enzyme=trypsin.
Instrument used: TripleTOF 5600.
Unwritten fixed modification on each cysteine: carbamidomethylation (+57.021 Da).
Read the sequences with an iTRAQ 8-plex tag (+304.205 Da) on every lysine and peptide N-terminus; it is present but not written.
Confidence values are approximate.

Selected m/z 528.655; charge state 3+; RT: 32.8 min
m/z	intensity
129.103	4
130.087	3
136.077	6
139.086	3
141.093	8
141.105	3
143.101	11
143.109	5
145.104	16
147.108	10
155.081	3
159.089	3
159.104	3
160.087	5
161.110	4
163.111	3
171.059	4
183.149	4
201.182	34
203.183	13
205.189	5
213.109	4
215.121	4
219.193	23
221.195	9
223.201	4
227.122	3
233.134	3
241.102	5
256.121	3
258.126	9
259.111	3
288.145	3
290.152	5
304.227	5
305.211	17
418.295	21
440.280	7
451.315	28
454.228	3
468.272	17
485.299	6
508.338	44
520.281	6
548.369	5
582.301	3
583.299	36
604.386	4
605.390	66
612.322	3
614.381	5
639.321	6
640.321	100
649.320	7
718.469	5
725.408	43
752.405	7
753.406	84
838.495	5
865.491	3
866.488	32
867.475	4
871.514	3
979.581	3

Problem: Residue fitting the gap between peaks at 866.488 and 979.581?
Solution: Gap of 113.093 observed, consistent with residue mass 113.084 for leucine or isoleucine (L/I).

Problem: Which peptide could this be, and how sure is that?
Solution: YDGIILPGK
Match confidence: 0.99
Could also be: none

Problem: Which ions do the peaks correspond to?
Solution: 451.315 y1, 508.338 y2, 605.390 y3, 718.469 y4, 468.272 b1, 583.299 b2, 640.321 b3, 753.406 b4, 866.488 b5, 979.581 b6, 440.280 a1, 612.322 a3, 725.408 a4, 838.495 a5, 155.081 internal PG, 136.077 imm Y, 305.211 cleaved tag

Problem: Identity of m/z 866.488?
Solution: Ion: b5. m/z: 866.488. Corresponds to the first 5 residues (YDGII), charge 1+.

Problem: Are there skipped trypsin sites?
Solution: No missed sites.

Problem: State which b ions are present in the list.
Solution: b1, b2, b3, b4, b5 and b6.